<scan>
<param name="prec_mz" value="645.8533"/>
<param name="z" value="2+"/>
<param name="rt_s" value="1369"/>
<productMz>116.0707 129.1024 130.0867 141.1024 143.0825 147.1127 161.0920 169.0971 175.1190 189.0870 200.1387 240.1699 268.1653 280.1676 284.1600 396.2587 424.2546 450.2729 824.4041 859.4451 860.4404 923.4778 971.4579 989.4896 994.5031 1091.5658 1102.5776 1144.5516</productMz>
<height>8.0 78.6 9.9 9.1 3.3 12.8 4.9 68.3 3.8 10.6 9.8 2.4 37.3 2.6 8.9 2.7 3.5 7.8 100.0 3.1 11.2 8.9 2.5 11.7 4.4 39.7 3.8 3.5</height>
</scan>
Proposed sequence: AKPAVPFGGQYR
Reliability: fairly confident, 90%
Elemental formula: C60H91N17O15 | Monoisotopic mass: 1289.6881 Da | Precursor mass error: +3.1 ppm | Neutral mass: 1289.692 Da | Stretches of unproven order: A1-K2, P6-Y11
Fragment annotation:
ion	m/z
y1	175.1190
b2	200.1387
internal PAV	268.1653
b3-NH3	280.1676
internal KPAV	396.2587
b5-NH3	450.2729
y7	824.4041
y8	923.4778
y9	994.5031
y10	1091.5658

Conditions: The specimen is from Microbacterium sp. The sample: strain: HG3. The digestion used trypsin. Source instrument: Q Exactive HF.